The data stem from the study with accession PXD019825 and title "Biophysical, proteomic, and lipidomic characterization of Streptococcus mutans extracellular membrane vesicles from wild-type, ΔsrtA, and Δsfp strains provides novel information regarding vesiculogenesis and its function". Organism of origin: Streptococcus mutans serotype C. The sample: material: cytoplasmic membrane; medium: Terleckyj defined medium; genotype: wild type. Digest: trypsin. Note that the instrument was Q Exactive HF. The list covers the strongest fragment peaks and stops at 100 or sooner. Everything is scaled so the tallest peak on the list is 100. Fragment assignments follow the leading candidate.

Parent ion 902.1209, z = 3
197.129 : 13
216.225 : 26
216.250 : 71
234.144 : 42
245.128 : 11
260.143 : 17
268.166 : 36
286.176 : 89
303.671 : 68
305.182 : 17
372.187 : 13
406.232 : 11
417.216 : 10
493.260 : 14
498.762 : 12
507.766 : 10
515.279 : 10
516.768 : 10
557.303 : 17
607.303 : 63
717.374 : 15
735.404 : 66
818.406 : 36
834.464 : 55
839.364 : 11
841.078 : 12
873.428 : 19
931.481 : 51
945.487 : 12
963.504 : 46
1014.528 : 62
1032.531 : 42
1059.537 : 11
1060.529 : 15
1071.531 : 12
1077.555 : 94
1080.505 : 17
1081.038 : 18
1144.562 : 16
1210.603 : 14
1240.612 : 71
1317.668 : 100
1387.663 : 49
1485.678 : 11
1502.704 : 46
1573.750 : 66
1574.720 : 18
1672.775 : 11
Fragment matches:
234.144  y(2) +SK
305.182  y(3) +A
406.232  y(4) +T
493.260  y(5) +S
607.303  y(6) +N
735.404  y(7) +K
834.464  y(8) +V
963.504  y(9) +E
1077.555  y(10) +N
1240.612  y(11) +Y
1387.663  y(12) +F
1502.704  y(13) +D
1573.750  y(14) +A
1080.505  y(20)(2+)
1144.562  y(21)(2+) +K
286.176  b(3) +IAT
417.216  b(4) +M
717.374  b(7) +KGD
818.406  b(8) +T
931.481  b(9) +I
1032.531  b(10) +T
516.768  b(10)(2+)
1317.668  b(13) +VAD
945.487  y(9)-H2O
1059.537  y(10)-H2O
1060.529  y(10)-NH3
1485.678  y(13)-NH3
1071.531  y(20)-H2O(2+)
268.166  b(3)-H2O
1014.528  b(10)-H2O
507.766  b(10)-H2O(2+)
557.303  b(11)-H2O(2+)
260.143  int. MK
Candidate: IATMKGDTITVADFYNEVKNSTASK
Chance of being right: 99%
Modified residues: none
Chemical formula: C117H190N30O41S
Monoisotopic mass: 2703.3425 Da
Error: -0.6 ppm
Backbone bonds with an ion: 20 of 24
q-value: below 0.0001
Protein match: Foldase protein PrsA (prsA, Q8CVC6)
Residues: 31-55
Species: Streptococcus mutans
Stretches of unproven order: I1-T3, G6-D7, S24-K25